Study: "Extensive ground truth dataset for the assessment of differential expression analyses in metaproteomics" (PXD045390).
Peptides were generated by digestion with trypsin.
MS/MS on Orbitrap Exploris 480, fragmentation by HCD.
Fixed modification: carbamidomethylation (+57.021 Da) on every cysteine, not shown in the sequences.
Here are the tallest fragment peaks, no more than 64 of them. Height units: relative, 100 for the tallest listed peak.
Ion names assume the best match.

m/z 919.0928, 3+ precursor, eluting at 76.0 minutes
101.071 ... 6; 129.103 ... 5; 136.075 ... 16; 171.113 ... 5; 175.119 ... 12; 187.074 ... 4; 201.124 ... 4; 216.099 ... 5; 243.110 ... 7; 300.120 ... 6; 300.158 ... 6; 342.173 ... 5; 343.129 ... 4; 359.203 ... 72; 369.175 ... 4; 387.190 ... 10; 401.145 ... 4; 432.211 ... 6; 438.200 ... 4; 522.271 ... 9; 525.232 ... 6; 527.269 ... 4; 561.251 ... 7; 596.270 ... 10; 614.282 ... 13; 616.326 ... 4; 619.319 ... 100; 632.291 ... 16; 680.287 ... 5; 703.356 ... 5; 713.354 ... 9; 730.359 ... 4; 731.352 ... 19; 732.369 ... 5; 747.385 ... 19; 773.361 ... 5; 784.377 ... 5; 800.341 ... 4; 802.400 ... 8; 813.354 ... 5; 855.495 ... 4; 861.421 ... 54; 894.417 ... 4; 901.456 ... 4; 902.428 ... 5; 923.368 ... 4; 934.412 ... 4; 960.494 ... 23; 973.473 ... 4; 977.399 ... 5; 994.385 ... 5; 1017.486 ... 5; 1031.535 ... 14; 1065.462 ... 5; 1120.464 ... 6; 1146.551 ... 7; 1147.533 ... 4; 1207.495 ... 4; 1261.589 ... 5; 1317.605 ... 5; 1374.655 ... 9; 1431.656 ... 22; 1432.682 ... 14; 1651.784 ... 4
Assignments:
ion	m/z
y1 +R	175.119
y3 +PS	359.203
y4 +Y	522.271
y5 +P	619.319
y6 +Q	747.385
y7 +N	861.421
y8 +V	960.494
y9 +A	1031.535
y10 +D	1146.551
y12 +GN	1317.605
y13 +G	1374.655
y14 +G	1431.656
b2 +AD	187.074
b3 +L	300.158
b4 +S	387.190
b6 +SS	561.251
b7 +A	632.291
b8 +V	731.352
b9 +A	802.400
b11 +SQ	1017.486
y3-NH3	342.173
y6-NH3	730.359
b4-H2O	369.175
b7-H2O	614.282
b8-H2O	713.354
b9-H2O	784.377
int(AV)	171.113
int(LS)	201.124
int(SQ)	216.099
int(NQ)	243.110
immonium Q	101.071
immonium Y	136.075
Sequences that fit: {"ADLSSSAVASQSGYGGGNDAVNQPYPSR": 0.99}
Mods: none | Elemental formula: C114H175N35O45 | Matched intensity: 76% | Bond coverage: 20 of 27 | Residues the ladder does not order: A1-D2, S10-Q11, S12-Y14, G17-N18, P26-S27